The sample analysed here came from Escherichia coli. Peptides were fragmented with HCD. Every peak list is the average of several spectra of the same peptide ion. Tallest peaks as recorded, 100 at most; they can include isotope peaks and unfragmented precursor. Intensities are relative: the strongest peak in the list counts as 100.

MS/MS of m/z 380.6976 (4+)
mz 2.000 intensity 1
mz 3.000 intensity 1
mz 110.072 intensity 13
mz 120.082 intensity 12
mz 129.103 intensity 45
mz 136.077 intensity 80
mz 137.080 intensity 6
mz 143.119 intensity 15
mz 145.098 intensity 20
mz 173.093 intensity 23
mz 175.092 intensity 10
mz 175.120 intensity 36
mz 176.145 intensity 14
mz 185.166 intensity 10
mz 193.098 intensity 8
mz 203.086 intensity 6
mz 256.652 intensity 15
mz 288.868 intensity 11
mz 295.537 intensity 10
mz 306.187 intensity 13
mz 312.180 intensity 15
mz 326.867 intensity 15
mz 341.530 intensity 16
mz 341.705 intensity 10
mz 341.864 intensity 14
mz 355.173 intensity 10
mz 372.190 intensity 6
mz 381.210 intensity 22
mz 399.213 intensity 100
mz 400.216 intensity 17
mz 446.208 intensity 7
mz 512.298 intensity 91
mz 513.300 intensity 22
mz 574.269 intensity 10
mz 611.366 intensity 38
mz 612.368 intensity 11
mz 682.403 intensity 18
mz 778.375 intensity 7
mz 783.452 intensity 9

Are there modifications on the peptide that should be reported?
No.

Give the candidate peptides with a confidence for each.
MAKDAGYTAVISHR, secure, 99%

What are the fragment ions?
175.120 = y1+ | 312.180 = y2+ | 399.213 = y3+ | 512.298 = y4+ | 256.652 = y4++ | 611.366 = y5+ | 306.187 = y5++ | 682.403 = y6+ | 341.705 = y6++ | 783.452 = y7+ | 203.086 = b2+ | 446.208 = b4+ | 574.269 = b6+ | 175.092 = a2+ | 145.098 = internal-TA-CO | 173.093 = internal-TA | 372.190 = internal-KDAG | 110.072 = Imm-H | 136.077 = Imm-Y | 137.080 = Imm-Y iso1 | 400.216 = y3+ iso1 | 513.300 = y4+ iso1 | 612.368 = y5+ iso1

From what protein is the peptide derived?
Enolase (eno, P0A6P9), residues 358 to 371.

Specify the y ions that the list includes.
y1, y2, y3, y4, y5, y6 and y7.

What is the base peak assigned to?
m/z 399.213 is y3+: the last 3 residues (SHR), charge 1+.

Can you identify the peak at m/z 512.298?
The annotation at m/z 512.298 is y4+, which stands for the last 4 residues (ISHR), charge 1+.